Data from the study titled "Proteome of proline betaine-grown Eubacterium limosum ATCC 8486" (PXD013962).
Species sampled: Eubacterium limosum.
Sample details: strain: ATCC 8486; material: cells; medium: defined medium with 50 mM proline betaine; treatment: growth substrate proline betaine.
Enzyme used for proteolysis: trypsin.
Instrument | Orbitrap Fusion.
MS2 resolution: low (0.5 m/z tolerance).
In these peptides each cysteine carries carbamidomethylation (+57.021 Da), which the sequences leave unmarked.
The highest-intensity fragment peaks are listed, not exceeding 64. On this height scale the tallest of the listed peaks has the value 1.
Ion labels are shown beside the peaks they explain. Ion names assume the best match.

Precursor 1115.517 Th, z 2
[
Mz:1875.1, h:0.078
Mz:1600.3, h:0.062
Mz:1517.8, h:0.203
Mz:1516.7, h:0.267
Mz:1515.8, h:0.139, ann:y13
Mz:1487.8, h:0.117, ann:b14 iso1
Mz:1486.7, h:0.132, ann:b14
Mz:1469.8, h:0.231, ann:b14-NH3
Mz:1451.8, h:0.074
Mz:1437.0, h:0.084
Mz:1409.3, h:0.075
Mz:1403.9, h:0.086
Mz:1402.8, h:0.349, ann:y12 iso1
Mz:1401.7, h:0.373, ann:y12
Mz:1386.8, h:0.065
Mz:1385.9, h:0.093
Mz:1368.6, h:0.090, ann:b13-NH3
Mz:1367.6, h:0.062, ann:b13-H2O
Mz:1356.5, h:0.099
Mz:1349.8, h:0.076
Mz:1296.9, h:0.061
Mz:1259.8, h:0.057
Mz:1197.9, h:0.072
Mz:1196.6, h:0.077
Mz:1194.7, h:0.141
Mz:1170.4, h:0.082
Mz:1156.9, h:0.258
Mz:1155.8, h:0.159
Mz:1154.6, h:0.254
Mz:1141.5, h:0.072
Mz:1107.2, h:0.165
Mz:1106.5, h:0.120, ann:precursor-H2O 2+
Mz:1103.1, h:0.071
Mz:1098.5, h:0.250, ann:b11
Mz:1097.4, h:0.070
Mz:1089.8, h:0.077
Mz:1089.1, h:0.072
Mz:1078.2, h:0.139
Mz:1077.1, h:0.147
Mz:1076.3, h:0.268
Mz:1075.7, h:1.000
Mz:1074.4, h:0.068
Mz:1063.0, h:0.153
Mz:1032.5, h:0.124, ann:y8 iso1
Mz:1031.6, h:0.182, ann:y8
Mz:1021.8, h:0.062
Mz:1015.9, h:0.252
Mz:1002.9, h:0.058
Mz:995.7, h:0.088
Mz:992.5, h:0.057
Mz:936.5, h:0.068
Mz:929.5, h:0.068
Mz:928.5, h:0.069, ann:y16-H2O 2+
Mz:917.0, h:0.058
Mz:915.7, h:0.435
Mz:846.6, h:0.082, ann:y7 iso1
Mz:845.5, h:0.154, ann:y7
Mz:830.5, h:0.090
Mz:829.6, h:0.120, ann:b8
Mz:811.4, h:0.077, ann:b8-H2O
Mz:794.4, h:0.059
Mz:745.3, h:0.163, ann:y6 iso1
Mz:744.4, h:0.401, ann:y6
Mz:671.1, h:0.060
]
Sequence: VTGVETQNPDGTWTPLDEDR
Est. probability: 90%
Could also be: none found
Elemental formula: C94H144N26O37; Explained intensity: 35%; Bonds covered: 6 of 19; Species: Eubacterium limosum; Observed mass: 2229.019 Da; Stretches of unproven order: V1-Q7, P9-G11, P15-R20